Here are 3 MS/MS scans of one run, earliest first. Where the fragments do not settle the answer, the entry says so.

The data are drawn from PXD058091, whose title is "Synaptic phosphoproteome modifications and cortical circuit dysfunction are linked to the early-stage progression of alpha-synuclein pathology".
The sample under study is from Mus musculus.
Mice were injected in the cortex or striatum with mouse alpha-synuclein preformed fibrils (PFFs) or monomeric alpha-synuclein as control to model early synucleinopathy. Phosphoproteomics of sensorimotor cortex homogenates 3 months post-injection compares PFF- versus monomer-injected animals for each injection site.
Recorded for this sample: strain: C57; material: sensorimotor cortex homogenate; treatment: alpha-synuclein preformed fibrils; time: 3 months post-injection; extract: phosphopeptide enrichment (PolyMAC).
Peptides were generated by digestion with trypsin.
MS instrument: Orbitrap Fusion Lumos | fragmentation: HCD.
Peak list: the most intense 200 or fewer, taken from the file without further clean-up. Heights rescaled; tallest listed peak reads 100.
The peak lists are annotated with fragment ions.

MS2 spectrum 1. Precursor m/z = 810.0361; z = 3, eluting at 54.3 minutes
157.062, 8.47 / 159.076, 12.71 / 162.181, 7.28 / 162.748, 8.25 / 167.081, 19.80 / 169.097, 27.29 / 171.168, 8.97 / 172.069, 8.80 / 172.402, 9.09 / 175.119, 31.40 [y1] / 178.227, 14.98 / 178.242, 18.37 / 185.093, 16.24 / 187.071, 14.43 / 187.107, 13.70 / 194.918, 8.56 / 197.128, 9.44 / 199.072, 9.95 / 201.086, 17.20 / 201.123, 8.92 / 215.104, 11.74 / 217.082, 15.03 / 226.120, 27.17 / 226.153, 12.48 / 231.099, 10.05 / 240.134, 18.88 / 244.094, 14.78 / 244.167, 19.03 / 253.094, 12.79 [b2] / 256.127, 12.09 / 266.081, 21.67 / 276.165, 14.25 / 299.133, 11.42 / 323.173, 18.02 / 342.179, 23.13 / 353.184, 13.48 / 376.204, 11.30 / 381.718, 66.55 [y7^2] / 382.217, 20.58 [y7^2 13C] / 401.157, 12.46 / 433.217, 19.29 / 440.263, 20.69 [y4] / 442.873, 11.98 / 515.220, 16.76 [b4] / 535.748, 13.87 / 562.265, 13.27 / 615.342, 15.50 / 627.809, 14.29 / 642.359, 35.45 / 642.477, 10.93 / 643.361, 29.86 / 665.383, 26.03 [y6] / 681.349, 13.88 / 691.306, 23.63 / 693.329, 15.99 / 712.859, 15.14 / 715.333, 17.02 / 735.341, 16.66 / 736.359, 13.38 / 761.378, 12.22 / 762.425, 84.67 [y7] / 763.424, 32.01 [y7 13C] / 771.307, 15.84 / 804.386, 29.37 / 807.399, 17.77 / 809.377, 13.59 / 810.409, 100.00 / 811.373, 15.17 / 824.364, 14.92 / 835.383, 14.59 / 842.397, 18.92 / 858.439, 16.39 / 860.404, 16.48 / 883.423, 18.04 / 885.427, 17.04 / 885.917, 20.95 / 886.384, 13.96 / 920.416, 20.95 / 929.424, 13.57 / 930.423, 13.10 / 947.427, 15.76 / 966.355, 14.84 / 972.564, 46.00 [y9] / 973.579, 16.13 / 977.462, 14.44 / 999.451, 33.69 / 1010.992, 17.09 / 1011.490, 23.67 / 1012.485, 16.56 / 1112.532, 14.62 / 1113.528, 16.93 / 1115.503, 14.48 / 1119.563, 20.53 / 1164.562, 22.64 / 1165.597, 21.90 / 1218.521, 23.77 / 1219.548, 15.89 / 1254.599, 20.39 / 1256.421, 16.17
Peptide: HDYVEDSSEGGLS[+79.9663]PLPPQPPAR (25%) / HDY[+79.9663]VEDSSEGGLSPLPPQPPAR (25%) / HDYVEDS[+79.9663]SEGGLSPLPPQPPAR (20%) / HDYVEDSS[+79.9663]EGGLSPLPPQPPAR (15%)
The doubt is over which residue is modified.
Protein match: Protein bassoon (Bsn, O88737) | Neutral mass: 2427.086 Da

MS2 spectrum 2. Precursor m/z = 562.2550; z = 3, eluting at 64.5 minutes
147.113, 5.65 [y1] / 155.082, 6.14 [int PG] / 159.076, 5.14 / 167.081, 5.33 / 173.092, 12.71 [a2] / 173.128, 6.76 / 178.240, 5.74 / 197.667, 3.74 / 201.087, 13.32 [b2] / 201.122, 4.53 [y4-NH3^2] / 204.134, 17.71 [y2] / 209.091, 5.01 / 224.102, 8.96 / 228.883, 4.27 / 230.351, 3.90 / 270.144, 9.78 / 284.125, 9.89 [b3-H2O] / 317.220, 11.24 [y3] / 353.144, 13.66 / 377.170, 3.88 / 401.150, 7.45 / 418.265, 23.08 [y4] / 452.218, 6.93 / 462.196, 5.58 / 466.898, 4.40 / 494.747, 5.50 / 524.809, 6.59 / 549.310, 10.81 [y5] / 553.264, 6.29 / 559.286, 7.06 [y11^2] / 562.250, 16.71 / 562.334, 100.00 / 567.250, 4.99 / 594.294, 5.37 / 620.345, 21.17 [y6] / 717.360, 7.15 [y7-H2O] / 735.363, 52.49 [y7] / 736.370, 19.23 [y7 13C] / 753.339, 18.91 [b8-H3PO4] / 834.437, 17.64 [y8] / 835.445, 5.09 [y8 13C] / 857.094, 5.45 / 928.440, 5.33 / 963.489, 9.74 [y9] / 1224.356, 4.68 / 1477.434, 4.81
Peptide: AETVS[+79.9663]PGEVDAMTLGK (80%) / AET[+79.9663]VSPGEVDAMTLGK (20%)
The doubt is over which residue is modified.
Protein match: G protein-regulated inducer of neurite outgrowth 1 (Gprin1, Q3UNH4) | Neutral mass: 1683.743 Da

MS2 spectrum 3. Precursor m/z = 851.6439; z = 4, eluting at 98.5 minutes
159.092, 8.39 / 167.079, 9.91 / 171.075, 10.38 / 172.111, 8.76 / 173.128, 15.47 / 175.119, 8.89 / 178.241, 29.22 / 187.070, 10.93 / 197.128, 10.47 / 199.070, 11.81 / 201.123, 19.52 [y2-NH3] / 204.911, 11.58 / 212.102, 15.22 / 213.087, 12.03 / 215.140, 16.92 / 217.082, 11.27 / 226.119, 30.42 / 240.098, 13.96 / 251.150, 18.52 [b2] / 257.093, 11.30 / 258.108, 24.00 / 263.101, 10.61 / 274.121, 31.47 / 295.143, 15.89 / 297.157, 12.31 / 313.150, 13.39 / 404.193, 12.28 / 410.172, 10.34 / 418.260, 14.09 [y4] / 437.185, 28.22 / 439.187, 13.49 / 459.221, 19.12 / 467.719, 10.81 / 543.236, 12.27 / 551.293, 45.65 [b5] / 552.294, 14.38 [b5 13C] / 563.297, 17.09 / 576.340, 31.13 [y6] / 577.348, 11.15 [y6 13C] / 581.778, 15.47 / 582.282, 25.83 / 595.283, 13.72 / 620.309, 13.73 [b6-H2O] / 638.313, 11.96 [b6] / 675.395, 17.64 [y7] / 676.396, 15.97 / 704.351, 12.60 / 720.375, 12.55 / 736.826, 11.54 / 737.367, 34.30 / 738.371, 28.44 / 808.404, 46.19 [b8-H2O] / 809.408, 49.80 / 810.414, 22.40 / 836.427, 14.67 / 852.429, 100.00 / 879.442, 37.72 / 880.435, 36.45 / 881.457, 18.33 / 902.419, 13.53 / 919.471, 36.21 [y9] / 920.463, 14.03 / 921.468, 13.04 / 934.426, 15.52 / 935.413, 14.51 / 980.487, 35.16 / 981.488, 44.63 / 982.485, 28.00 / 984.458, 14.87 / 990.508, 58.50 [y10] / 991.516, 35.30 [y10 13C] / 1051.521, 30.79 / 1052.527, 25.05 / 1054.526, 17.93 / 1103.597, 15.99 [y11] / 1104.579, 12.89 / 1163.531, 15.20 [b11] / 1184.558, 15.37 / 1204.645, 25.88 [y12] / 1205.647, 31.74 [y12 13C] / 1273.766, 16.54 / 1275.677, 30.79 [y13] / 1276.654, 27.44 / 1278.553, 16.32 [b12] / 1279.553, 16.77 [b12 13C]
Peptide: HLSNVSSTGS[+79.9663]IDMVDS[+79.9663]PQLATLADEVSASLAK (25%) / HLSNVSS[+79.9663]TGSIDMVDS[+79.9663]PQLATLADEVSASLAK (20%) / HLSNVS[+79.9663]STGSIDMVDS[+79.9663]PQLATLADEVSASLAK (10%) / HLSNVSS[+79.9663]TGS[+79.9663]IDMVDSPQLATLADEVSASLAK (10%)
The doubt is over which residue is modified.
Neutral mass: 3402.546 Da
Further peaks fit a co-eluting peptide: LC[+57.0215]YVALDFEQEMATAASSSSLEK/3 at m/z 850.73, with b2 274.121, b3 437.185, b6 720.375, y7 737.367, y9 879.442, y10 980.487, y11 1051.521